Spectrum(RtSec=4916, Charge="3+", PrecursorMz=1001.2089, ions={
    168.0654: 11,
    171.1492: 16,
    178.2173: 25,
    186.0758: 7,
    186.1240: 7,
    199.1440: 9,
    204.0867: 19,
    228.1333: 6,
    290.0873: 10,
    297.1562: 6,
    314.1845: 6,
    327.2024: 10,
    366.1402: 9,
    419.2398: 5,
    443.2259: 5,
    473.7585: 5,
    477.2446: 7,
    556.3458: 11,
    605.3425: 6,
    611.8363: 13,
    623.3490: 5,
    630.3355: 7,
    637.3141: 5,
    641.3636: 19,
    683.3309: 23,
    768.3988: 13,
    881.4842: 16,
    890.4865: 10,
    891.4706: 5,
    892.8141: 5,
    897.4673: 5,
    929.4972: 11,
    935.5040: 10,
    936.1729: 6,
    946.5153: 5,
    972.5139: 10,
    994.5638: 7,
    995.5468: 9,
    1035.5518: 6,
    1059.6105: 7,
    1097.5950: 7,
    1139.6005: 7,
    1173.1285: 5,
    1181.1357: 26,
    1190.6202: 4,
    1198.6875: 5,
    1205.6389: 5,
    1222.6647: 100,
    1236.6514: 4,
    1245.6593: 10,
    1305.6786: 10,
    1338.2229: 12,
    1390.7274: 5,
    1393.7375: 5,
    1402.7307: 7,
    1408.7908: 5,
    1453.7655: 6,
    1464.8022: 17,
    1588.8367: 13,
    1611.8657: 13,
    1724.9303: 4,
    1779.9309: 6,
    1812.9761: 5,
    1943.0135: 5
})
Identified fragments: a2 (171.1492); internal-GK (186.1240); b2 (199.1440); internal-VQ (228.1333); internal-QGK (314.1845); b3 (327.2024); internal-PAHL (419.2398); internal-QGKE (443.2259); b9^2+ (473.7585); y5 (477.2446); y6 (605.3425); y11^2+ (611.8363); b6-H2O (623.3490); b12-H2O^2+ (630.3355); internal-PAHLMS (637.3141); b6 (641.3636); y7 (768.3988); y8 (881.4842); b17^2+ (890.4865); b9-NH3 (929.4972); b9 (946.5153); y9 (994.5638); precursor-NH3^3+ (995.5468); b10 (1059.6105); y22^2+ (1181.1357); b11 (1190.6202); y11-NH3 (1205.6389); y11 (1222.6647); y23-H2O^2+ (1236.6514); y23^2+ (1245.6593); y25^2+ (1338.2229); b13 (1390.7274); y26-NH3^2+ (1393.7375); y14 (1464.8022); y15 (1611.8657); y16 (1724.9303); b17 (1779.9309); y18 (1943.0135)
Call: VVQGKEPAHLMSLFGGKPMIIYKGGTSR - almost certain, 99%
Modifications: none; Formula: C135H221N37O36S2; Calculated mass: 3000.6041 Da; Precursor mass error: +0.2 ppm; Bond coverage: 16 of 27; Neutral mass: 3000.605 Da; Residues whose order the peaks leave open: G4-K5, P7-H9, G15-K17, P18-M19, G24-R28

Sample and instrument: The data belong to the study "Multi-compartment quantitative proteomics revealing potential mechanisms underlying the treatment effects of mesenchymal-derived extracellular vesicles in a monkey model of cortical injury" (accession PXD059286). The sample derives from Macaca mulatta. Conditions of this sample: material: depleted plasma; health: cortical injury of primary motor cortex; time: 14 days after injury (before second infusion). The sample was digested using trypsin. Data were collected with HCD fragmentation on Orbitrap Fusion Lumos.